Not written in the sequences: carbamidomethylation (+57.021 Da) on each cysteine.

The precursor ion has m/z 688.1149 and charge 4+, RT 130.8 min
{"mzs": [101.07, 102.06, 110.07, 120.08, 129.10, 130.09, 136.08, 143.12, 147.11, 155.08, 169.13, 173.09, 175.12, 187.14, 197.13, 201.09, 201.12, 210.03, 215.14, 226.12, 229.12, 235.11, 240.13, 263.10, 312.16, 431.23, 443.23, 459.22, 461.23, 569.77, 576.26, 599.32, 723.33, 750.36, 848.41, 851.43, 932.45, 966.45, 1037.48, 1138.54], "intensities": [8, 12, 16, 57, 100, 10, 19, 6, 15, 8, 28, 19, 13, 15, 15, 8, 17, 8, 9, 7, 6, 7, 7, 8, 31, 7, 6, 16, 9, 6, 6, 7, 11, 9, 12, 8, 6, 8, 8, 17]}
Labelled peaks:
102.06,imm E
120.08,imm F
129.10,y1-H2O
130.09,y1-NH3
147.11,y1
169.13,int(PV-CO)
173.09,a2
187.14,int(IT-CO)
197.13,int(PV)
201.09,b2
201.12,y2-NH3
215.14,int(IT)
235.11,int(DF-CO)
263.10,int(DF)
312.16,b3-NH3
443.23,b4
459.22,int(PVDF)
461.23,y4
569.77,y10²⁺
576.26,y5
599.32,b6
723.33,y6
750.36,y13²⁺
848.41,y15²⁺
851.43,y7
966.45,y8
1037.48,y9
1138.54,y10
Putative peptide: AEKNGVKITLPVDFVTADKFDENAK (very high)
Error: -1.1 ppm; Share of listed intensity explained: 81%; Protein match: Phosphoglycerate kinase 1 (PGK1, P00558); Residues: 273-297; Order not shown by the fragments: A1-E2, K3-N4, G5-V6, K7-L10, P11-V12, D13-V15, E22-A24

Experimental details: Sample species: Homo sapiens. Sample conditions: material: peripheral blood mononuclear cells; treatment: inflammatory stimulation; extract: cytoplasmic protein fraction; method: Q Exactive, shotgun LC-MS/MS. The sample was digested using trypsin. Precursors were fragmented using HCD.